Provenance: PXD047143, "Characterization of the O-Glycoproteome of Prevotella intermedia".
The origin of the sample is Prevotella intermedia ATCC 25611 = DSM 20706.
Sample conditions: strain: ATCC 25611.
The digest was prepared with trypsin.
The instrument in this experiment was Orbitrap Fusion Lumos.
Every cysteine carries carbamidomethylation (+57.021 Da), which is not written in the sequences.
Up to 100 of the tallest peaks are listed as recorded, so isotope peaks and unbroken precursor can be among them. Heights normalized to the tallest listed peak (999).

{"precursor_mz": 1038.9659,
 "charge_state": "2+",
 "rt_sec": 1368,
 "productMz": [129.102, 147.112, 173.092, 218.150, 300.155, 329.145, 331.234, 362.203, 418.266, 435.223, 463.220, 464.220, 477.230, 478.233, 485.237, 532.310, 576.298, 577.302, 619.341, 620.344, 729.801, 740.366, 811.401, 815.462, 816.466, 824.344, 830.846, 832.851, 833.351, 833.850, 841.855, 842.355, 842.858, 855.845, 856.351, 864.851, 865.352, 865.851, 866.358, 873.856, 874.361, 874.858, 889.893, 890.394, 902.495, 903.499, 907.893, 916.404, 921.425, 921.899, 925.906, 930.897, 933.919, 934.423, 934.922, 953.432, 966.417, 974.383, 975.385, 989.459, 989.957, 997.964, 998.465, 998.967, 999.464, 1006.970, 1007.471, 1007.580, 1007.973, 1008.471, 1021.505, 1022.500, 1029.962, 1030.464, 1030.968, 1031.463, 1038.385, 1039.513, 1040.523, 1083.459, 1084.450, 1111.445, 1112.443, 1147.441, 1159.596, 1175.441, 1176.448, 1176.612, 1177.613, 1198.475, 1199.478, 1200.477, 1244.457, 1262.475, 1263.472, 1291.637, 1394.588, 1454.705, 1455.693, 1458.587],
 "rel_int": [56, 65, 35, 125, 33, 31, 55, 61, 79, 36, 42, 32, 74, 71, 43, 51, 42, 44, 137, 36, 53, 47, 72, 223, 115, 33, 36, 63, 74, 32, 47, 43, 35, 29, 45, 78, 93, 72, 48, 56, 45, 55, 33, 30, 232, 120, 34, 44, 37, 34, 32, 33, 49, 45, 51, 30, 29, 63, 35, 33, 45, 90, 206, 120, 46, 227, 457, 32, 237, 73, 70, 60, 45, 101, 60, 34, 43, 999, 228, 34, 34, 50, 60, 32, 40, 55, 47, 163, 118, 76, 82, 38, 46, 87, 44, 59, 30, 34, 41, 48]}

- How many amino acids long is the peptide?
  Peptide length = 19 residues.

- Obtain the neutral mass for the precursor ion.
  With 1.00728 as the proton mass, (m/z − 1.00728) × 2 = 2075.917 Da.

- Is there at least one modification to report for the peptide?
  Yes, report oxidation on M5.

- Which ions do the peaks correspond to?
  147.112 [y1], 218.150 [y2], 331.234 [y3], 418.266 [y4], 532.310 [y5], 619.341 [y6], 815.462 [y8], 902.495 [y9], 1176.612 [y11], 1291.637 [y12], 1454.705 [y13], 173.092 [b2], 1175.441 [b10], 1262.475 [b11], 1458.587 [b13], 729.801 [b13^2+], 873.856 [b16^2+], 129.102 [y1-18], 1159.596 [y11-17], 329.145 [b4-18], 974.383 [b9-64], 1111.445 [b10-64], 1198.475 [b11-64], 1244.457 [b11-18], 1394.588 [b13-64], 864.851 [b16-18^2+], 1147.441 [a10], 1006.970 [precursor-64^2+], 1029.962 [precursor-18^2+], 485.237 [int(PVSNS)], 620.344 [y6 M+1], 816.466 [y8 M+1], 865.352 [b16-18^2+ M+1], 865.851 [b16-18^2+ M+2], 866.358 [b16-18^2+ M+3], 874.361 [b16^2+ M+1], 874.858 [b16^2+ M+2], 903.499 [y9 M+1], 975.385 [b9-64 M+1], 1007.471 [precursor-64^2+ M+1], 1007.973 [precursor-64^2+ M+2], 1008.471 [precursor-64^2+ M+3], 1030.464 [precursor-18^2+ M+1], 1030.968 [precursor-18^2+ M+2], 1031.463 [precursor-18^2+ M+3], 1112.443 [b10-64 M+1], 1176.448 [b10 M+1], 1177.613 [y11 M+1], 1199.478 [b11-64 M+1], 1200.477 [b11-64 M+2], 1263.472 [b11 M+1]

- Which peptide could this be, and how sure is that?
  ATSSM(ox)EYDHHSPVSNSLAK (99%)

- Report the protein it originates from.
  Elongation factor G (fusA, A0A0S3UJJ2), residues 673 to 691.